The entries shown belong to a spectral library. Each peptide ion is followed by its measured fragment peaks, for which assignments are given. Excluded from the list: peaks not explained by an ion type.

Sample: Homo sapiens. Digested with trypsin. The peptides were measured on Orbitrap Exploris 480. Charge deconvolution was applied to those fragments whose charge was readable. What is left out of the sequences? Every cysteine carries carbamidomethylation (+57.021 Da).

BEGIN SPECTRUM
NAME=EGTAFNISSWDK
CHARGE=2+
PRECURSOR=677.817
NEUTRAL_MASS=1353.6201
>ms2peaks
147.114;19.0 = y1
159.092;12.5 = imm(W)
169.062;9.0 = b2-H2O
187.073;9.8 = b2
262.141;11.9 = y2
270.110;28.3 = b3-H2O
288.120;12.7 = b3
341.146;33.1 = b4-H2O
448.219;15.1 = y3
488.214;9.8 = b5-H2O
535.253;23.3 = y4
622.286;66.3 = y5
715.338;14.0 = b7-H2O
832.388;10.1 = y7-NH3
849.415;100.0 = y7
979.464;11.2 = y8-NH3
996.484;88.4 = y8
1067.522;39.8 = y9
END SPECTRUM
Conf.: 99%

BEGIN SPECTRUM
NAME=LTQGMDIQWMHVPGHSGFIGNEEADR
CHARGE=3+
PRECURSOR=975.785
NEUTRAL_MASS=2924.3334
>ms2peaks
215.140;5.0 = b2
325.189;5.8 = b3-H2O
790.336;7.2 = y7
1075.494;4.9 = y19-NH3^2
1084.006;6.1 = y19^2
1107.511;9.2 = y10
1140.547;5.3 = y20^2
1194.546;14.9 = y11
1331.603;5.2 = y12
1341.615;6.9 = b11
1356.121;6.8 = y24^2
1388.629;4.8 = y13
1440.681;13.5 = b12
1467.667;5.2 = y14-H2O
1485.679;100.0 = y14
1584.750;15.5 = y15
1852.839;12.0 = y17
2038.932;18.0 = y18
2280.067;12.1 = y20
2395.107;26.6 = y21
2526.140;10.4 = y22
2583.174;54.2 = y23
2694.206;51.3 = y24-NH3
2711.224;22.0 = y24
2812.277;23.2 = y25
END SPECTRUM
Conf.: 99%